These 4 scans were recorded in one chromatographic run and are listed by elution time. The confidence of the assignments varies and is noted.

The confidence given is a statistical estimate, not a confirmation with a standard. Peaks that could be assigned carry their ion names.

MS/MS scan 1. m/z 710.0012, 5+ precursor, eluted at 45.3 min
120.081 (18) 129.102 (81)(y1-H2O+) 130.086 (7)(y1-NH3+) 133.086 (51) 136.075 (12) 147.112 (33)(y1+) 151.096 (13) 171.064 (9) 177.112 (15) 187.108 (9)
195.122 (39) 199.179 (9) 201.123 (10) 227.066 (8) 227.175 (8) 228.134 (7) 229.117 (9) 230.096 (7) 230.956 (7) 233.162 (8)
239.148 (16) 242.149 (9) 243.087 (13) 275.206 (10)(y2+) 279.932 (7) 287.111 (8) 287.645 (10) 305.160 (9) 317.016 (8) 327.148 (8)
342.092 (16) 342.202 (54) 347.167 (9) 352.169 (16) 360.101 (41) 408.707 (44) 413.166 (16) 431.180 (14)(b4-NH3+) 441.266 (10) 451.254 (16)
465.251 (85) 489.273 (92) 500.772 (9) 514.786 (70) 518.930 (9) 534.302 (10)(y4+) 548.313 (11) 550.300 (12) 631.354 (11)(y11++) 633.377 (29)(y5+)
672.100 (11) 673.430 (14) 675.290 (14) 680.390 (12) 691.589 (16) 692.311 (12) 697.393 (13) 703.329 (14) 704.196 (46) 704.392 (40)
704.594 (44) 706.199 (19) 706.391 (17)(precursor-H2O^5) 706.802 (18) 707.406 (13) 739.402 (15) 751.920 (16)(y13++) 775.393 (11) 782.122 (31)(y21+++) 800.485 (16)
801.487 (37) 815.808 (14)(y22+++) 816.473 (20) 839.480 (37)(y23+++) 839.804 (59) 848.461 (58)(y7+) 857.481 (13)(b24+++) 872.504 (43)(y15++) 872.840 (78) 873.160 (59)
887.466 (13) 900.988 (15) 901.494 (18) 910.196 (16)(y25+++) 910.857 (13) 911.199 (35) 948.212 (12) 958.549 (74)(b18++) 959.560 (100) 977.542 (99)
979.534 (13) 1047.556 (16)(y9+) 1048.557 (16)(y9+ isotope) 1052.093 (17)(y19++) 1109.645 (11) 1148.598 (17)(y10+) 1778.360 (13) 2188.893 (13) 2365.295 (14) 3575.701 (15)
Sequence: MKGMKELLVATKINSSAIKLQLTAQSQVQMKK
Probability: 0.99
Calculated mass: 3544.9871 Da | Backbone bonds with an ion: 17 of 31 | Source protein: Menin (MEN1, O00255) | Protein positions: 558-589

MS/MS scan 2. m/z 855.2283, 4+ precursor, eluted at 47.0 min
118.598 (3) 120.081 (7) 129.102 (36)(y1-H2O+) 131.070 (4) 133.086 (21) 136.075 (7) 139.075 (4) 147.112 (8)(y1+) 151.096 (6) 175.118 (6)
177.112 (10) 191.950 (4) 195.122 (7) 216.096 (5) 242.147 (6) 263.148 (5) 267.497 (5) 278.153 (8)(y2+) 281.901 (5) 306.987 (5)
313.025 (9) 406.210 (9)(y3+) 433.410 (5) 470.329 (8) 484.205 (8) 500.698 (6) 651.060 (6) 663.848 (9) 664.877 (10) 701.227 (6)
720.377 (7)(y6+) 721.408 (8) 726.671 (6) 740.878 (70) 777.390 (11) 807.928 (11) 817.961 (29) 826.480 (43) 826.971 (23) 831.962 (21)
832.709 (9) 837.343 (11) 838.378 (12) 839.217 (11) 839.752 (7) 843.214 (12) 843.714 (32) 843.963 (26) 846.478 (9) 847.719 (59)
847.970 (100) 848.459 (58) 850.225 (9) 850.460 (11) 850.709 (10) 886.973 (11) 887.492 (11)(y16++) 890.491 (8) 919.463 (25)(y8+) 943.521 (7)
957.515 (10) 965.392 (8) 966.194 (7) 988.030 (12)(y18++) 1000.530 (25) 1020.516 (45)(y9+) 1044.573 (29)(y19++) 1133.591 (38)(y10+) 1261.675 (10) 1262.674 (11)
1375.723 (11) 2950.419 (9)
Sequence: MKGMKELLVATKINSSAIKLQLTAQSQVQMK
Probability: 0.90
Calculated mass: 3416.8921 Da | Backbone bonds with an ion: 10 of 30 | Source protein: Menin (MEN1, O00255) | Protein positions: 558-588

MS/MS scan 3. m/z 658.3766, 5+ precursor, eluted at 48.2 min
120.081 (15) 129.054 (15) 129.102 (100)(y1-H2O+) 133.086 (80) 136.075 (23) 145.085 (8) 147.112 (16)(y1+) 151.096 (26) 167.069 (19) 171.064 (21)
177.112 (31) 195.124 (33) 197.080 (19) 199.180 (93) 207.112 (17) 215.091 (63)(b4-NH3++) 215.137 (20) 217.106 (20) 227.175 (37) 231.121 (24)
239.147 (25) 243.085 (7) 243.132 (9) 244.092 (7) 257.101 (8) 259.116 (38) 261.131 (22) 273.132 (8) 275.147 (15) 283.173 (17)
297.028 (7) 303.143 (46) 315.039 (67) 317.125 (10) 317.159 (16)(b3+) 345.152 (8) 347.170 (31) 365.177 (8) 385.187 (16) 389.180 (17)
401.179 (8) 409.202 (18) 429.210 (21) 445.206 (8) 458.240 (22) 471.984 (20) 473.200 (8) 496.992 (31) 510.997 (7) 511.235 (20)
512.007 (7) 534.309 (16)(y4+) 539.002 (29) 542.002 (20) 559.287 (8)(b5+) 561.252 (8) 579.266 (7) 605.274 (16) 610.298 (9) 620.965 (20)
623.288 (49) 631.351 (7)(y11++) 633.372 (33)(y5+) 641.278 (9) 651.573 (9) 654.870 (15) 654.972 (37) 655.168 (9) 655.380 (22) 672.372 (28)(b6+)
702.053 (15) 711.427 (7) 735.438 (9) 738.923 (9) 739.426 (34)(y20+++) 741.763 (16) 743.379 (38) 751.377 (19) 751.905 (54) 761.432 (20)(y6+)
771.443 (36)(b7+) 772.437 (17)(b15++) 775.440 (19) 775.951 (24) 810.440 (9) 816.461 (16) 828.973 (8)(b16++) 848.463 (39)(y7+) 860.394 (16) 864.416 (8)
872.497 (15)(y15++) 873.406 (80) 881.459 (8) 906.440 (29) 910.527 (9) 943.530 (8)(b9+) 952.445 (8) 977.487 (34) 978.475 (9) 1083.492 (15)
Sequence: GMKELLVATKINSSAIKLQLTAQSQVQMKK as its M+1 isotope
Probability: 0.60
Other candidates: GMKELLVATKINSSAIKLQ(+0.98)LTAQSQVQMKK (confidence 0.25)
Source protein: Menin (MEN1, O00255) | Protein positions: 560-589

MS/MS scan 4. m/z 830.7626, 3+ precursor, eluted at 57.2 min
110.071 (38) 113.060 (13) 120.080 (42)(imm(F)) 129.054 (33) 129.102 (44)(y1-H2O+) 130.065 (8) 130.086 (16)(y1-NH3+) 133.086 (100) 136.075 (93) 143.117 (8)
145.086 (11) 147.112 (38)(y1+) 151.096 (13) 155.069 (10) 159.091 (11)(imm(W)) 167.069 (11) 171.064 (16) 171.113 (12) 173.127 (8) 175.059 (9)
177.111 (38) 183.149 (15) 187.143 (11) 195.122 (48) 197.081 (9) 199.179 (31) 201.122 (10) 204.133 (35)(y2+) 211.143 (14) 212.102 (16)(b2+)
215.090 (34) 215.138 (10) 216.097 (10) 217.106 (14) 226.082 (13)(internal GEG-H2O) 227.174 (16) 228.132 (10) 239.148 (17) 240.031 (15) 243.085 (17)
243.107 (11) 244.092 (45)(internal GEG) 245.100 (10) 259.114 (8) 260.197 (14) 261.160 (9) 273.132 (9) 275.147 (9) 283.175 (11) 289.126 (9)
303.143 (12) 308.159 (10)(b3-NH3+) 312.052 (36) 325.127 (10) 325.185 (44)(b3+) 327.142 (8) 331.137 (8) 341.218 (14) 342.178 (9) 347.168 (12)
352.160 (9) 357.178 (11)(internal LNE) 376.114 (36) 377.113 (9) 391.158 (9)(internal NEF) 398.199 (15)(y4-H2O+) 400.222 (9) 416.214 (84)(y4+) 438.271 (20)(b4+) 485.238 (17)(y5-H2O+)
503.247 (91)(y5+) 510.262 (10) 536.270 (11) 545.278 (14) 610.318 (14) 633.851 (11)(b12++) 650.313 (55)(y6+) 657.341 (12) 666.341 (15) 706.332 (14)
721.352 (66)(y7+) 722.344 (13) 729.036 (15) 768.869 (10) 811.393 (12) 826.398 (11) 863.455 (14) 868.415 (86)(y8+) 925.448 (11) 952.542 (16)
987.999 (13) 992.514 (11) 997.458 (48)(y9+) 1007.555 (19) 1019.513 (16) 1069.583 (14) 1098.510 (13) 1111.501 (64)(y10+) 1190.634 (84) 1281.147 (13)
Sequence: NPLLKWTVGEGALNEFAFSPDGK
Probability: 0.99
Calculated mass: 2489.2591 Da | Backbone bonds with an ion: 13 of 22 | Source protein: WD repeat-containing protein 20 (WDR20, Q8TBZ3) | Protein positions: 211-233

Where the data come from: The biological source of the sample is Homo sapiens. Protease used: trypsin. Fragmented using HCD.